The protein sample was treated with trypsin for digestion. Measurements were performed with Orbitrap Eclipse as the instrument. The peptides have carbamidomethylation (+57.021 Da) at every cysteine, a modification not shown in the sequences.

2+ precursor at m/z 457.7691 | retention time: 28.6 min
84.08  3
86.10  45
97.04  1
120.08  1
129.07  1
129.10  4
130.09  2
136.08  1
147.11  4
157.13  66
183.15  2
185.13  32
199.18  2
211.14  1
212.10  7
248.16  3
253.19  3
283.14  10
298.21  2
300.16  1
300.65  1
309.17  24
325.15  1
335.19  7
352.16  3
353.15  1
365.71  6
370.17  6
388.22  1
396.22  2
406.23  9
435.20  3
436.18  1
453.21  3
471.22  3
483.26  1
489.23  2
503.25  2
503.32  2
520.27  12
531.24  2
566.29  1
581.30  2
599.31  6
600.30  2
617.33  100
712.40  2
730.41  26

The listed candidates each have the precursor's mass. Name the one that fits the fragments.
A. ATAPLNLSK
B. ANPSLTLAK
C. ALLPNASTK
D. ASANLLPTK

The answer is C. In terms of matched b and y ions, the counts are 1 for A, 4 for B, 11 for C and 2 for D.

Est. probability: 99%
Labelled peaks: imm. K-NH3 = 84.08, imm. L/I = 86.10, y1-H2O = 129.10, y1-NH3 = 130.09, y1 = 147.11, a2 = 157.13, internal-LP-CO = 183.15, b2 = 185.13, internal-LP = 211.14, internal-PN = 212.10, y2 = 248.16, internal-PNA = 283.14, b3 = 298.21, y6-H2O++ = 300.16, y6-NH3++ = 300.65, y6++ = 309.17, y3 = 335.19, y7++ = 365.71, internal-PNAS = 370.17, y4-H2O = 388.22, internal-LPNA = 396.22, y4 = 406.23, internal-PNAST = 471.22, y5-NH3 = 503.25, y5 = 520.27, y6-H2O = 599.31, y6-NH3 = 600.30, y6 = 617.33, y7-H2O = 712.40, y7 = 730.41